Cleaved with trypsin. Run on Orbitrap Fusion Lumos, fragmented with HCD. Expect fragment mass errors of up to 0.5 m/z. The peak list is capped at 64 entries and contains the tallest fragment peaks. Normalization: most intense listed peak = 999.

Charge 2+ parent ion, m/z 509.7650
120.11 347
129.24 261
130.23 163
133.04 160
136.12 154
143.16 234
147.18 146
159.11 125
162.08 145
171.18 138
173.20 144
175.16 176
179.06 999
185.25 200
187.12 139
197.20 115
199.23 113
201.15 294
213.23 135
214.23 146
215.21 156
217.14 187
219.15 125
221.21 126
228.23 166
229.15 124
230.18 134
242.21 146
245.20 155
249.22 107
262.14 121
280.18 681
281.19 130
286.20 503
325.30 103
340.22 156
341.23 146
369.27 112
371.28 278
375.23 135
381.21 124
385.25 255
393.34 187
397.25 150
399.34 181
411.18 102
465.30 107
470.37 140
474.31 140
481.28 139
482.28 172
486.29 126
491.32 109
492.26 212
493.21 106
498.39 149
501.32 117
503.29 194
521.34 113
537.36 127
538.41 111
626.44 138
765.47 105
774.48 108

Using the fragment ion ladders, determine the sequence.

A neutral mass of 1017.515 Da follows from the precursor at m/z 509.7650 with charge 2+.

From a start of water plus a proton (19.018), the y ions read from the C-terminal end:
y1 179.06: +160.04 = C(+57.02)
y2 280.18: +101.12 = T
y3 393.34: +113.16 = L/I
y4 521.34: +128.00 = K/Q
From the last y ion up to MH+: 497.18 = an unresolved gap

b series, N-terminal end first, starting from the mass of a proton (1.007):
b2 171.18: +170.17 = a gap (could be A + V, or G + L/I, in either order)
b3 286.20: +115.02 = D
b4 399.34: +113.14 = L/I
b5 498.39: +99.05 = V
b6 626.44: +128.05 = K/Q
Step from the last b ion to MH+ less water: 374.07 = an unresolved gap

So far the sequence reads [gap 170.17]DLV(K/Q)LTC[+57.0215], with masses in place of the unread parts. L is written for L/I.

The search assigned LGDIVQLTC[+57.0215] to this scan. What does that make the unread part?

LG weighs 170.106, for the gap of 170.17.
Its calculated mass is 1017.516 Da, and the precursor gives 1017.515.

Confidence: high
Assignments:
143.16	a2
171.18	b2
179.06	y1
262.14	y2-H2O
280.18	y2
286.20	b3
375.23	y3-H2O
393.34	y3
399.34	b4
498.39	b5
503.29	y4-H2O
521.34	y4
626.44	b6